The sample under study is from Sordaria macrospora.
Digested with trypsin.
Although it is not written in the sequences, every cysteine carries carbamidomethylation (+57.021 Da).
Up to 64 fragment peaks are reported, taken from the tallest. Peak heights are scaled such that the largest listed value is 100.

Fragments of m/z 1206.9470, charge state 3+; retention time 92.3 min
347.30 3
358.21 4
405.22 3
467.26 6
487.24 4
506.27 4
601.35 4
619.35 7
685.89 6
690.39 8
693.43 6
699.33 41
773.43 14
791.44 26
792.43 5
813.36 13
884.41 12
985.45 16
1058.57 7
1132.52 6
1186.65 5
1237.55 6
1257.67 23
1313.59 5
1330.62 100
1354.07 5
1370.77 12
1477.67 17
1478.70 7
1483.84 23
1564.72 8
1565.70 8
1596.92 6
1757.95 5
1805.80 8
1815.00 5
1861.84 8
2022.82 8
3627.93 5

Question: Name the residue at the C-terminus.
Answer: K = lysine.

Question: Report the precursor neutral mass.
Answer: 3617.819 Da, from (m/z − 1.00728) × 3.

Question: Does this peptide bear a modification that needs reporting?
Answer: No reportable modification.

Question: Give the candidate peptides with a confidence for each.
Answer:
#1 PHAVTIATPGLQALILCGPGSSFPTFTANPDENPK (0.95)

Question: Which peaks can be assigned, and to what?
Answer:
  358.21 y3
  405.22 b4
  467.26 internal PGLQA
  487.24 y4
  506.27 b5
  601.35 b6-H2O
  619.35 b6
  685.89 b14++
  690.39 b7
  699.33 y6
  773.43 b8-H2O
  791.44 b8
  813.36 y7
  884.41 y8
  985.45 y9
  1132.52 y10
  1186.65 b12
  1257.67 b13
  1313.59 y12-NH3
  1330.62 y12
  1370.77 b14
  1477.67 y13
  1483.84 b15
  1564.72 y14
  1596.92 b16
  1805.80 y17

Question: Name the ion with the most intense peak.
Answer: What appears at m/z 1330.62 is y12, namely the last 12 residues (PTFTANPDENPK), charge 1+.

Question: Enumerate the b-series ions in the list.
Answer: b4, b5, b6, b7, b8, b12, b13, b14, b15 and b16.

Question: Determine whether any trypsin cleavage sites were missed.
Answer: Count: 0.

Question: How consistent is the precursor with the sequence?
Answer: Taking 1206.9469 as the calculated m/z, the error equals +0.1 ppm.